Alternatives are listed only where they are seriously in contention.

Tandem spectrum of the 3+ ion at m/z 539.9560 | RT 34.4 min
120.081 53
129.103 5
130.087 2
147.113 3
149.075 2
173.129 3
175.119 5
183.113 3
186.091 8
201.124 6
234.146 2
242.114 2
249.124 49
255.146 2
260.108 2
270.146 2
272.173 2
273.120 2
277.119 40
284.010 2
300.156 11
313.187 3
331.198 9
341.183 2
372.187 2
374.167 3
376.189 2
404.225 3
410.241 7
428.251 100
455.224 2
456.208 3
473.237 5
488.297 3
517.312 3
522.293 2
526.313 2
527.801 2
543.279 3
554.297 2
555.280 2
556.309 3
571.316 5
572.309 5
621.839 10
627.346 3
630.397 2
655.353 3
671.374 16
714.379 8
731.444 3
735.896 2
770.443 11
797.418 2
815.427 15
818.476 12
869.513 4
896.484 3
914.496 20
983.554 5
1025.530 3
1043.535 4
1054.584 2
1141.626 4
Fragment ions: y4 at 428.251; immonium F at 120.081; a2 at 249.124; b2 at 277.119; y6 at 671.374; y7 at 770.443; y12++ at 621.839; y3 at 331.198; y4-H2O at 410.241; internal-VT at 201.124; y1-H2O at 129.103; y11++ at 571.316; y9 at 983.554; y11 at 1141.626; y8 at 869.513; internal-VT-CO at 173.129; y5 at 543.279; y1 at 147.113; y3-H2O at 313.187; internal-VT-H2O at 183.113; internal-TSAN at 374.167; internal-SANV at 372.187; y10 at 1054.584; y2 at 234.146; y14++ at 735.896; internal-KDP at 341.183; y1-NH3 at 130.087; internal-SAN at 273.120; y10++ at 527.801; b3 at 376.189
Leading candidate: FEVTSANVVKDPPSK [near certain]
Formula: C72H116N18O24
Precursor mass error: +3.2 ppm
Bond coverage: 14 of 14
Source protein: Sorting nexin-21 (SNX21, Q969T3)
Taxon: Homo sapiens
Precursor neutral mass: 1616.846 Da

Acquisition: The sample material stems from Homo sapiens. The experiment used HCD for fragmentation.